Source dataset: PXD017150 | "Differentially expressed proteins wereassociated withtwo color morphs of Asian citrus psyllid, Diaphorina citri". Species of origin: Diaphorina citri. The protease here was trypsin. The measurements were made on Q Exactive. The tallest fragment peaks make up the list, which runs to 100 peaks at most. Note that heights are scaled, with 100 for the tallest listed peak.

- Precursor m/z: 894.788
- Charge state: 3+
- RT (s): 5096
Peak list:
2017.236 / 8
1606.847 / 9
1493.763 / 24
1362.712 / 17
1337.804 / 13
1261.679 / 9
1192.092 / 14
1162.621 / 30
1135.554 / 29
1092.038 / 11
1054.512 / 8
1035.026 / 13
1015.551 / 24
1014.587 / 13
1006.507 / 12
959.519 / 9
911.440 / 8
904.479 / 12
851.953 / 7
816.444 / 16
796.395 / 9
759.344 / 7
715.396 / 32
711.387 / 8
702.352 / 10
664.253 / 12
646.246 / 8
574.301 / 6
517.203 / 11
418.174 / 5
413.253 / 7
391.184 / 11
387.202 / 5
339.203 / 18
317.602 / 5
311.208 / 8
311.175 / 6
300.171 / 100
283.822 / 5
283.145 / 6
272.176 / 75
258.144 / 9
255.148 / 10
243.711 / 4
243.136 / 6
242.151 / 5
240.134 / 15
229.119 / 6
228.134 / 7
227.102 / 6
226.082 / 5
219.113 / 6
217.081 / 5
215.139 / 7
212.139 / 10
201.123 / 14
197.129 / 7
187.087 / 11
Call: unknown
Neutral mass: 2681.342 Da